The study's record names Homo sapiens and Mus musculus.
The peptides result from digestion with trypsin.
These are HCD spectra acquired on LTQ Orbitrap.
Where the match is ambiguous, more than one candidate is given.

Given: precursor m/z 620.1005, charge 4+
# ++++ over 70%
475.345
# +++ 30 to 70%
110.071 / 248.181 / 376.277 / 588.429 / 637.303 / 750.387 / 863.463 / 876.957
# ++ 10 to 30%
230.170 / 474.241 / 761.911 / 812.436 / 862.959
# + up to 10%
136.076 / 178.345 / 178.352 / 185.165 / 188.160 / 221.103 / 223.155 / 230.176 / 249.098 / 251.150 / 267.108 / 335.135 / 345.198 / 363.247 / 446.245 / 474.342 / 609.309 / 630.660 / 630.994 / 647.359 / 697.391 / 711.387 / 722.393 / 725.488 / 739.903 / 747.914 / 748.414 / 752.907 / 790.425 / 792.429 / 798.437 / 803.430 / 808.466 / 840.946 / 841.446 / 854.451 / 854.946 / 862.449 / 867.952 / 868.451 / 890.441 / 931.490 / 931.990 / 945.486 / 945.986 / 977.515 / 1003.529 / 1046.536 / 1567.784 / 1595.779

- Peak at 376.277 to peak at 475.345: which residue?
  Gap 99.068: valine (V), residue mass 99.068.

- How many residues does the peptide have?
  Peptide length = 17 residues.

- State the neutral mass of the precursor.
  2476.373 Da. Working: subtract the proton mass 1.00728 from the m/z, then multiply by 4.

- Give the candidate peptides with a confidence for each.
  TK[+229.1629]DEYLINSQTTEHIVK[+229.1629]
Confidence: 0.90

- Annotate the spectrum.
  110.071 -> H immonium | 136.076 -> Y immonium | 363.247 -> y4++ | 376.277 -> y1+ | 475.345 -> y2+ | 588.429 -> y3+ | 630.660 -> b14+++ | 630.994 -> b14+++ iso1 | 647.359 -> b9++ | 711.387 -> b10++ | 725.488 -> y4+ | 752.907 -> b11-H2O++ | 761.911 -> b11++ | 803.430 -> b12-H2O++ | 812.436 -> b12++ | 867.952 -> b13-H2O++ | 868.451 -> b13-NH3++ | 876.957 -> b13++ | 945.486 -> b14++ | 945.986 -> b14++ iso1

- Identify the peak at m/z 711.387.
  m/z 711.387 is identified as b10++, representing the first 10 residues (TKDEYLINSQ), charge 2+.